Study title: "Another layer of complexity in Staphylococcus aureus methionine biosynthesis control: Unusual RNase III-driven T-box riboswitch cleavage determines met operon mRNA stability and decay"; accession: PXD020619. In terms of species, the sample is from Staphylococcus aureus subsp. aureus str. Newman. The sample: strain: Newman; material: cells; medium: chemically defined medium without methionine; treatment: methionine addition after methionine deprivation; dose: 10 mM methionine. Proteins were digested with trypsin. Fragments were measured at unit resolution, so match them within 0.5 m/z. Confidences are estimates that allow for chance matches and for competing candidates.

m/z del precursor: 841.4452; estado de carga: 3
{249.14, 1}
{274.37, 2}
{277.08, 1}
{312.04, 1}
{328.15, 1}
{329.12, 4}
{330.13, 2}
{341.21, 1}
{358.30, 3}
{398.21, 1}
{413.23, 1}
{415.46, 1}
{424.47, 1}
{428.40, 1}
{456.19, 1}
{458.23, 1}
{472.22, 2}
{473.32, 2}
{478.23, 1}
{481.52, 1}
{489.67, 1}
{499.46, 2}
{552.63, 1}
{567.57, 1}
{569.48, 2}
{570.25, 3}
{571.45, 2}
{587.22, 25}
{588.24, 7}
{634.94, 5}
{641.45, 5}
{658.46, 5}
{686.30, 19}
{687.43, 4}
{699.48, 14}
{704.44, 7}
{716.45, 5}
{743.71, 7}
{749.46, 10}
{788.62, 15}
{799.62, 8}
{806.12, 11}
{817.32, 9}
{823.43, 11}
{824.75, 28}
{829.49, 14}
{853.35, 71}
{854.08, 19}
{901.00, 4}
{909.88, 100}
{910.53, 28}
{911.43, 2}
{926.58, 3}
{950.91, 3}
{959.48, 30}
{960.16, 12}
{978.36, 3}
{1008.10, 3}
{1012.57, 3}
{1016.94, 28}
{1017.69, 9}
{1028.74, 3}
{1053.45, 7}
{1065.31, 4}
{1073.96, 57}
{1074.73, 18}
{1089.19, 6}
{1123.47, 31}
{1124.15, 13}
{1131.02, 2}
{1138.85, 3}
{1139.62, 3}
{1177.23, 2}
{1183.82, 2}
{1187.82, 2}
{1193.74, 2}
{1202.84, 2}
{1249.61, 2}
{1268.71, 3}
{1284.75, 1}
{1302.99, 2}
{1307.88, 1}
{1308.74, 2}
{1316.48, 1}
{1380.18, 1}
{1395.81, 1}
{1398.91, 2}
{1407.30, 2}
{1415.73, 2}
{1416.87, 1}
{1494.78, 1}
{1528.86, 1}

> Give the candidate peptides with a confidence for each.
EFVNDVLGPQDDITK(+8.01)FEYLK(+8.01)K(+8.01)
Confidence in the match: 99%
Next best: none close

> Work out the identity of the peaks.
b3-H2O 358.30, b5-H2O 587.22, b6-H2O 686.30, b6-H2O M+1 687.43, b6 704.44, y19+++ 749.46, b7 817.32, y13++ 824.75, y14++ 853.35, y15-H2O++ 901.00, y15++ 909.88, y16++ 959.48, b17++ 978.36, y17-H2O++ 1008.10, y17++ 1016.94, y18++ 1073.96, y19++ 1123.47, y9 1193.74, y10 1308.74